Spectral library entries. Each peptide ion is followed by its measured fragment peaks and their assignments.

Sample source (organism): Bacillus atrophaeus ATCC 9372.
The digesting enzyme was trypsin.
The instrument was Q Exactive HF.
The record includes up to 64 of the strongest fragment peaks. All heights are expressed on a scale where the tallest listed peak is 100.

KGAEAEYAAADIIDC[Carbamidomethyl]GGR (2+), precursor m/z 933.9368
129.102 (39) 197.381 (15) 220.183 (14) 272.173 (16) 303.423 (29)
329.145 (16)[int. GAEA] 368.190 (21)[b(4)-18] 386.200 (25)[b(4)] 449.191 (100)[y(4)] 457.238 (24)[b(5)]
564.219 (41)[y(5)] 586.272 (29)[b(6)] 588.714 (13) 677.301 (20)[y(6)] 749.356 (21)[b(7)]
790.382 (59)[y(7)] 820.381 (49)[b(8)] 858.873 (19) 891.427 (34)[b(9)] 905.408 (46)[y(8)]
924.922 (29)[precursor-18^2] 925.422 (39)[precursor-17^2] 976.442 (63)[y(9)] 997.360 (19) 1047.486 (82)[y(10)]
1077.487 (20)[b(11)] 1118.524 (87)[y(11)] 1205.186 (16) 1281.584 (96)[y(12)] 1410.623 (44)[y(13)]
1418.675 (31)[b(14)] 1481.650 (54)[y(14)] 1738.794 (21)[y(17)]
Assignment confidence: very high

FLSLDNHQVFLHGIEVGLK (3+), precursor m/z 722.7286
173.128 (12)[int. LS-28] 201.123 (9)[int. LS] 233.164 (100)[a(2)] 260.195 (5)[y(2)] 261.159 (32)[b(2)]
303.458 (5) 316.149 (4)[int. SLD] 317.217 (16)[y(3)] 330.180 (13)[b(3)-18] 348.191 (12)[b(3)]
416.285 (18)[y(4)] 426.749 (21)[y(8)^2] 495.195 (5)[int. DNHQ] 513.317 (5) 536.280 (5)
545.332 (10)[y(5)] 567.252 (8) 593.299 (4) 607.333 (5) 630.671 (6)
636.011 (18)[y(17)^3] 645.825 (5) 658.410 (6)[y(6)] 673.703 (9)[y(18)^3] 695.304 (11)
706.373 (5) 715.433 (43)[y(7)] 717.051 (5)[precursor-17^3] 738.913 (13)[y(13)^2] 745.878 (9)[b(13)-18^2]
746.370 (6)[b(13)-17^2] 754.878 (4)[b(13)^2] 780.396 (4) 794.376 (13) 795.932 (12)[y(14)^2]
796.439 (14)[y(14)^2 M+1] 811.418 (4)[b(14)^2] 823.919 (11) 827.411 (4)[b(7)] 844.932 (5)[y(15)-17^2]
852.495 (33)[y(8)] 853.471 (28)[y(15)^2] 853.955 (13) 876.442 (8) 880.452 (5)
880.956 (6) 907.466 (5) 909.992 (9)[y(16)^2] 936.472 (6) 941.447 (8)
944.997 (17)[b(17)-18^2] 953.513 (66)[y(17)^2] 955.466 (8)[b(8)] 965.579 (14)[y(9)] 966.569 (6)
1010.044 (6)[y(18)^2] 1054.525 (15)[b(9)] 1112.643 (21)[y(10)] 1191.573 (4) 1201.590 (8)[b(10)]
1211.707 (13)[y(11)] 1314.665 (7)[b(11)] 1322.741 (5)[y(12)-17] 1339.761 (8)[y(12)]
Assignment confidence: very high

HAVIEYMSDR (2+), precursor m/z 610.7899
86.097 (40)[immonium L/I] 101.071 (3) 110.071 (79)[immonium H] 127.086 (3) 129.102 (14)
130.086 (3) 133.043 (11) 136.075 (5)[immonium Y] 138.066 (5) 147.112 (5)
149.044 (3) 164.081 (4) 167.055 (6) 171.112 (6) 175.119 (25)[y(1)]
178.064 (3) 181.108 (36)[a(2)] 199.181 (9) 209.103 (100)[b(2)] 218.059 (4)
221.083 (8) 239.094 (21) 261.155 (4) 285.009 (12) 289.096 (5)
290.160 (27)[b(3)-18] 299.061 (19) 308.170 (21)[b(3)] 331.144 (5) 344.976 (4)
346.116 (4) 348.187 (11) 355.069 (94) 373.079 (4) 388.163 (4)
393.258 (3)[a(4)] 415.034 (10) 418.994 (7) 421.253 (4)[b(4)] 445.186 (4)
447.255 (8) 489.055 (3) 508.220 (4)[y(4)] 516.248 (3) 525.261 (3)
562.281 (11) 563.277 (4) 601.782 (8)[precursor-18^2] 661.348 (17) 671.281 (15)[y(5)]
760.421 (11) 782.319 (3)[y(6)-18] 800.320 (17)[y(6)] 820.371 (5) 871.441 (5)
888.474 (4) 913.407 (38)[y(7)] 915.406 (3) 992.460 (5) 1012.475 (60)[y(8)]
1014.469 (7) 1083.510 (38)[y(9)] 1105.530 (4) 1106.537 (8)
Assignment confidence: very high

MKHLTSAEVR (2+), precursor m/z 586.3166
82.399 (11) 110.071 (39)[immonium H] 129.102 (55) 162.585 (10) 175.118 (37)[y(1)]
183.686 (10) 223.156 (11)[int. HL-28] 231.123 (20) 242.130 (11)[b(2)-18] 251.150 (19)[int. HL]
260.142 (13)[b(2)] 274.187 (24)[y(2)] 317.081 (13) 447.738 (16)[y(8)-18^2] 454.969 (12)
456.747 (100)[y(8)^2] 520.796 (14)[y(9)^2] 533.224 (18) 533.717 (17) 542.228 (18)
546.729 (19) 555.236 (39) 564.241 (38) 577.246 (14) 662.346 (84)[y(6)]
682.821 (13) 775.424 (80)[y(7)] 776.440 (18) 912.482 (47)[y(8)]
Assignment confidence: very high